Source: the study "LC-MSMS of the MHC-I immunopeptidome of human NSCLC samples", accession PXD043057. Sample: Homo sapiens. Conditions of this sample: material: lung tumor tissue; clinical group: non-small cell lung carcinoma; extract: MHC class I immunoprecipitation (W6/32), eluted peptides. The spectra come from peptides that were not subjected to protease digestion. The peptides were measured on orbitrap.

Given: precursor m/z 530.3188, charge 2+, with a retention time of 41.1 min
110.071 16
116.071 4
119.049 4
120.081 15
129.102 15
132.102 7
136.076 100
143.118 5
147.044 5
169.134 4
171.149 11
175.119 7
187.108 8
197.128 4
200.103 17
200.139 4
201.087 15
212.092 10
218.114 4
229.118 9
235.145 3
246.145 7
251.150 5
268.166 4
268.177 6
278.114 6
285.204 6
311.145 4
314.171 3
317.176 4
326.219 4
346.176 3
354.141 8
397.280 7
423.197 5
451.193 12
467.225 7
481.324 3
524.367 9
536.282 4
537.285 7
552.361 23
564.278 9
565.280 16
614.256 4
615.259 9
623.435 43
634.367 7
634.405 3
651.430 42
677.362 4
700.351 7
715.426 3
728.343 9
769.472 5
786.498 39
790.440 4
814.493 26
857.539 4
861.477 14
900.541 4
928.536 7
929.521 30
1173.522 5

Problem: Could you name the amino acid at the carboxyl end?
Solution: That is leucine or isoleucine (L/I).

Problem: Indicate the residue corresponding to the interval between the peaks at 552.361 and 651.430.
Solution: Difference 99.069, in line with valine (V) (residue mass 99.068).

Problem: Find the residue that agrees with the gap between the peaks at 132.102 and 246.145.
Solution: Peak-to-peak difference 114.043; matches asparagine (N), residue mass 114.043.

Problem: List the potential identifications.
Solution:
#1 KRPVAVYNL (0.99)

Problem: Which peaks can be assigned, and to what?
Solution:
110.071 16 ?
116.071 4 ?
119.049 4 ?
120.081 15 ?
129.102 15 ?
132.102 7 y1
136.076 100 Imm-Y
143.118 5 ?
147.044 5 ?
169.134 4 ?
171.149 11 ?
175.119 7 ?
187.108 8 ?
197.128 4 ?
200.103 17 ?
200.139 4 ?
201.087 15 ?
212.092 10 ?
218.114 4 ?
229.118 9 y2-NH3
235.145 3 ?
246.145 7 y2
251.150 5 ?
268.166 4 internal PVA
268.177 6 b2-NH3
278.114 6 ?
285.204 6 b2
311.145 4 ?
314.171 3 ?
317.176 4 ?
326.219 4 b6 2+
346.176 3 ?
354.141 8 ?
397.280 7 ?
423.197 5 ?
451.193 12 ?
467.225 7 ?
481.324 3 b4
524.367 9 a5
536.282 4 ?
537.285 7 ?
552.361 23 b5
564.278 9 ?
565.280 16 ?
614.256 4 ?
615.259 9 ?
623.435 43 a6
634.367 7 ?
634.405 3 b6-NH3
651.430 42 b6
677.362 4 ?
700.351 7 ?
715.426 3 ?
728.343 9 ?
769.472 5 ?
786.498 39 a7
790.440 4 ?
814.493 26 b7
857.539 4 ?
861.477 14 ?
900.541 4 a8
928.536 7 b8
929.521 30 ?
1173.522 5 ?

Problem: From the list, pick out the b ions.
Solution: b2, b4, b5, b6, b7 and b8.

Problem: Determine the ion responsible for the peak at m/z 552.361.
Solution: The identity of the m/z 552.361 peak is b5: the first 5 residues (KRPVA), charge 1+.

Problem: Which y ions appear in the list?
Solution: y1 and y2.